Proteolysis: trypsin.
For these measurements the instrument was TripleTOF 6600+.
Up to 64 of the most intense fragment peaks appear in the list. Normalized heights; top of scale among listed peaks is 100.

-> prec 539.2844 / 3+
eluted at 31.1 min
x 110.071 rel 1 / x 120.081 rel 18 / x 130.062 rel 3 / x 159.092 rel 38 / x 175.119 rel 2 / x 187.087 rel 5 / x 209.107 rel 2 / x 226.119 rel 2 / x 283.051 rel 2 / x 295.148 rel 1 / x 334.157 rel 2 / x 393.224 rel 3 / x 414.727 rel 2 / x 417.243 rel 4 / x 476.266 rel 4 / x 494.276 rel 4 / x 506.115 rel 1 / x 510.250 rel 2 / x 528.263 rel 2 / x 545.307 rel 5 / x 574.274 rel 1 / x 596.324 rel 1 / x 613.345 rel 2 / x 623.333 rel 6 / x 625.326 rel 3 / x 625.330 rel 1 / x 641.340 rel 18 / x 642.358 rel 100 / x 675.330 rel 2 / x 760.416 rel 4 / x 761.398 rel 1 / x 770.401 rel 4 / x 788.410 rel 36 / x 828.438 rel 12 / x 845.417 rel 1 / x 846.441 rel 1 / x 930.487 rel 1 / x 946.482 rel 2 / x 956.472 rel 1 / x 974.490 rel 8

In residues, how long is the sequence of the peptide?
It has 13 residues.

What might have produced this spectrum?
HAALTFFWPQLER
Confidence: 0.99

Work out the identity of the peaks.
{"175.119": "y1 +R", "417.243": "y3 +LE", "545.307": "y4 +Q", "642.358": "y5 +P", "828.438": "y6 +W", "414.727": "y6^2+", "393.224": "b4", "494.276": "b5 +T", "641.340": "b6 +F", "788.410": "b7 +F", "974.490": "b8 +W", "625.330": "y5-NH3", "476.266": "b5-H2O", "623.333": "b6-H2O", "770.401": "b7-H2O", "956.472": "b8-H2O", "613.345": "a6", "760.416": "a7", "226.119": "internal PQ", "334.157": "internal FW", "110.071": "Imm-H", "120.081": "Imm-F", "159.092": "Imm-W"}

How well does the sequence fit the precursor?
Error +0.4 ppm vs. calculated m/z 539.2842.

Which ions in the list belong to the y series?
y1, y3, y4, y5 and y6.

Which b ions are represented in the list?
b4, b5, b6, b7 and b8.

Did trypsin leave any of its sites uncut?
None present.